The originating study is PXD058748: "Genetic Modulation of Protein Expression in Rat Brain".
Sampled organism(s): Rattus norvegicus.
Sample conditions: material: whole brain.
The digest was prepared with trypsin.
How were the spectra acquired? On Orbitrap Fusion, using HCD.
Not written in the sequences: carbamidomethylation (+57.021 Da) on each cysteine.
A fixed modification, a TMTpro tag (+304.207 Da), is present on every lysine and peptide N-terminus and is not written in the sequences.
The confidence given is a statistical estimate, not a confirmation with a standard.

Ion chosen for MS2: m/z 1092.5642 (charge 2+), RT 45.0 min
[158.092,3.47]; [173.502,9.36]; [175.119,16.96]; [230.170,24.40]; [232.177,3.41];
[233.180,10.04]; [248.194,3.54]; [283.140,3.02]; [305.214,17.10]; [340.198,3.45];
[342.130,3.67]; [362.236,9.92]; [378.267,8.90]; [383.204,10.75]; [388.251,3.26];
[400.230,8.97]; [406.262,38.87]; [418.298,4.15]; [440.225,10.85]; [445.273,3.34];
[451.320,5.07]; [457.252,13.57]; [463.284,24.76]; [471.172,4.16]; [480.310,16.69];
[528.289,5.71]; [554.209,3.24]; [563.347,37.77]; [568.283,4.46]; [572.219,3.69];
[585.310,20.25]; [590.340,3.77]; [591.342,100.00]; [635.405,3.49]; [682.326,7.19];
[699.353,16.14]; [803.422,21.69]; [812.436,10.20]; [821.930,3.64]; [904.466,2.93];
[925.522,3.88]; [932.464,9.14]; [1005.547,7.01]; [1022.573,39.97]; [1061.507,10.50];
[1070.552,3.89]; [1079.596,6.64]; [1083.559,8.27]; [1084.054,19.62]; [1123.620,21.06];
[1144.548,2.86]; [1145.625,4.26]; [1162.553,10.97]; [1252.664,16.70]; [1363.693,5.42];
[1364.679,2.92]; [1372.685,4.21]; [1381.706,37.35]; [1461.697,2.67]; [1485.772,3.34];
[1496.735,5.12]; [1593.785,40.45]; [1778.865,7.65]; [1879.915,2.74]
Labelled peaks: 175.12: y1+; 400.23: y4+; 457.25: y5+; 528.29: y6+; 585.31: y7+; 699.35: y8+; 812.44: y9+; 925.52: y10+; 1022.57: y11+; 1123.62: y12+; 1252.66: y13+; 1381.71: y14+; 1496.74: y15+; 1593.79: y16+; 1778.87: y18+; 406.26: b1+; 463.28: b2+; 591.34: b3+; 803.42: b5+; 932.46: b6+; 1061.51: b7+; 1162.55: b8+; 1372.69: b10+; 1485.77: b11+; 158.09: y1-NH3+; 383.20: y4-NH3+; 440.23: y5-NH3+; 568.28: y7-NH3+; 682.33: y8-NH3+; 1005.55: y11-NH3+; 1363.69: y14-H2O+; 1364.68: y14-NH3+; 445.27: b2-H2O+; 1144.55: b8-H2O+; 378.27: a1+; 563.35: a3+; 904.47: a6+; 1083.56: prec-H2O++; 1084.05: prec-NH3++; 283.14: internal GQP; 342.13: internal PDE; 471.17: internal PDEE; 572.22: internal PDEET; 305.21: tag ion
Interpretation: TGQPDEETPLLNGAGPGAR
Estimated probability: 99%
Theoretical neutral mass: 2183.1143 Da | Precursor mass error: -0.2 ppm | Protein match: H(+)/Cl(-) exchange transporter 7 (Clcn7, P51799) | Position in protein: 27-45 | Residues the ladder does not order: P16-A18